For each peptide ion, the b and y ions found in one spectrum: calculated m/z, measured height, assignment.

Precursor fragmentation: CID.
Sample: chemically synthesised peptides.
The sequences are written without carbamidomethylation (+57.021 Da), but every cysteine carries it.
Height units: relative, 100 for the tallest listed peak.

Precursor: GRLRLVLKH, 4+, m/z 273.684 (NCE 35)
95.3954 | 1 y2+++
107.5686 | 1 b2++
133.0901 | 1 y3+++
142.5895 | 1 y2++
156.0768 | 62 y1
161.7765 | 1 b4+++
166.1129 | 1 y4+++
199.1315 | 6 y3++
199.4712 | 6 b5+++
203.8076 | 1 y5+++
214.1299 | 6 b2
232.4940 | 2 b6+++
242.1611 | 23 b4++
255.8413 | 25 y6+++
284.1717 | 7 y2
293.5360 | 3 y7+++
298.7032 | 21 b5++
305.2078 | 2 y5++
312.8870 | 4 b8+++
327.2139 | 1 b3
345.5697 | 3 y8+++
348.2374 | 100 b6++
383.2583 | 2 y6++
397.2558 | 6 y3
404.7794 | 48 b7++
439.8004 | 1 y7++
483.3150 | 1 b4
496.3242 | 1 y4
695.4675 | 1 b6
808.5516 | 1 b7

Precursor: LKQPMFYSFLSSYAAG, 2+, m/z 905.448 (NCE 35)
370.2449 | 15 b3
381.1768 | 6 y4
467.2976 | 3 b4
468.2089 | 4 y5
498.2546 | 2 b8++
555.2409 | 10 y6
598.3381 | 11 b5
628.3308 | 4 b10++
668.3250 | 17 y7
715.3629 | 7 b12++
745.4066 | 40 b6
796.8945 | 18 b13++
815.3934 | 19 y8
832.4131 | 66 b14++
848.9056 | 15 y15++
867.9316 | 100 b15++
908.4698 | 3 b7
995.5019 | 18 b8
1065.4888 | 20 y10
1142.5703 | 28 b9
1212.5571 | 9 y11
1255.6544 | 47 b10
1342.6864 | 20 b11
1343.5977 | 13 y12
1429.7184 | 11 b12
1440.6504 | 29 y13
1568.7090 | 14 y14
1592.7817 | 10 b13
1663.8188 | 2 b14

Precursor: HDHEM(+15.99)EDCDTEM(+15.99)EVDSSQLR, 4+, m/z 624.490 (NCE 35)
175.1190 | 1 y1
208.6344 | 2 y3++
252.1505 | 1 y4++
253.0931 | 1 b2
260.1010 | 2 b4++
288.2030 | 20 y2
304.1047 | 2 b7+++
353.1799 | 7 y6++
357.4483 | 2 b8+++
390.1520 | 1 b3
398.1400 | 3 b6++
402.7141 | 7 y7++
416.2616 | 13 y3
429.4731 | 3 b10+++
472.4873 | 3 b11+++
503.2936 | 14 y4
521.4991 | 10 b12+++
540.7531 | 14 y9++
564.5133 | 76 b13+++
590.3256 | 28 y5
593.1822 | 31 b9++
597.5361 | 100 b14+++
605.2744 | 20 y10++
635.8784 | 6 b15+++
643.7061 | 11 b10++
655.7983 | 3 y11++
664.8891 | 24 b16+++
666.2300 | 4 b5
705.3526 | 66 y6
708.2274 | 36 b11++
713.3118 | 8 y12++
736.5860 | 12 b18+++
748.2893 | 5 y18+++
774.2807 | 33 b19+++
781.7451 | 31 b12++
786.6316 | 5 y19+++
793.3271 | 6 y13++
804.4210 | 16 y7
846.2664 | 97 b13++
895.8005 | 6 b14++
915.3618 | 2 y15++
933.4636 | 6 y8
953.3140 | 10 b15++
996.8300 | 3 b16++
1040.3461 | 2 b17++
1053.4009 | 1 y17++
1080.4990 | 3 y9
1104.3754 | 1 b18++
1121.9303 | 1 y18++
1185.3572 | 1 b9
1209.5416 | 1 y10
1286.4048 | 1 b10

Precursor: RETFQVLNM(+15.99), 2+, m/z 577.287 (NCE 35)
166.0532 | 5 y1
280.0962 | 55 y2
286.1510 | 2 b2
331.6665 | 1 b5++
381.2007 | 2 b6++
387.1987 | 5 b3
393.1802 | 58 y3
437.7427 | 5 b7++
492.2487 | 27 y4
494.7642 | 12 b8++
534.2671 | 13 b4
620.3073 | 9 y5
662.3256 | 36 b5
761.3940 | 88 b6
767.3756 | 3 y6
868.4233 | 2 y7
874.4781 | 100 b7
988.5211 | 34 b8
997.4659 | 1 y8

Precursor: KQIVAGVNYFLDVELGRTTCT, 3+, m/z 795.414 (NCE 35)
235.1603 | 1 b4++
257.1608 | 1 b2
280.0962 | 6 y2
299.1896 | 1 b6++
348.1607 | 1 y6++
370.2449 | 1 b3
381.1439 | 3 y3
404.7027 | 1 y7++
405.7452 | 3 b8++
469.2240 | 3 y8++
469.3133 | 3 b4
482.1915 | 6 y4
487.2769 | 1 b9++
518.7582 | 1 y9++
540.3504 | 1 b5
560.8111 | 1 b10++
576.2717 | 1 y10++
597.3719 | 1 b6
617.3531 | 2 b11++
638.2927 | 8 y5
674.8666 | 7 b12++
695.3141 | 21 y6
706.3480 | 2 y12++
724.4008 | 7 b13++
787.8796 | 1 y13++
808.3982 | 5 y7
810.4832 | 3 b8
844.9011 | 1 y14++
845.4642 | 36 b15++
873.9749 | 13 b16++
894.4352 | 1 y15++
937.4407 | 5 y8
952.0255 | 68 b17++
958.4645 | 2 y17++
973.5466 | 2 b9
1002.5493 | 37 b18++
1007.9988 | 1 y18++
1036.5092 | 2 y9
1053.0731 | 100 b19++
1064.5408 | 1 y19++
1120.6150 | 2 b10
1128.5701 | 1 y20++
1133.0885 | 11 b20++
1151.5361 | 1 y10
1233.6990 | 1 b11
1264.6201 | 1 y11
1348.7260 | 2 b12
1411.6886 | 1 y12
1447.7944 | 1 b13
1574.7520 | 1 y13
1576.8369 | 1 b14

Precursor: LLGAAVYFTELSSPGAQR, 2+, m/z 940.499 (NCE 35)
284.1969 | 1 b3
303.1775 | 2 y2
355.2340 | 1 b4
374.2146 | 2 y3
426.2711 | 2 b5
431.2361 | 3 y4
523.2673 | 1 y10++
525.3395 | 9 b6
528.2889 | 100 y5
596.8015 | 1 y11++
615.3209 | 85 y6
678.3331 | 1 y12++
688.4028 | 7 b7
702.3529 | 40 y7
727.8674 | 2 y13++
763.3859 | 1 y14++
798.9045 | 1 y15++
815.4370 | 21 y8
827.4152 | 4 y16++
835.4713 | 9 b8
883.9572 | 1 y17++
944.4796 | 1 y9
1045.5272 | 13 y10
1065.5615 | 13 b10
1178.6456 | 21 b11
1192.5957 | 16 y11
1265.6776 | 25 b12
1352.7096 | 20 b13
1355.6591 | 23 y12
1449.7625 | 1 b14
1454.7274 | 5 y13
1506.7838 | 1 b15
1525.7645 | 2 y14
1577.8210 | 1 b16
1596.8016 | 1 y15
1653.8231 | 1 y16
1705.8795 | 1 b17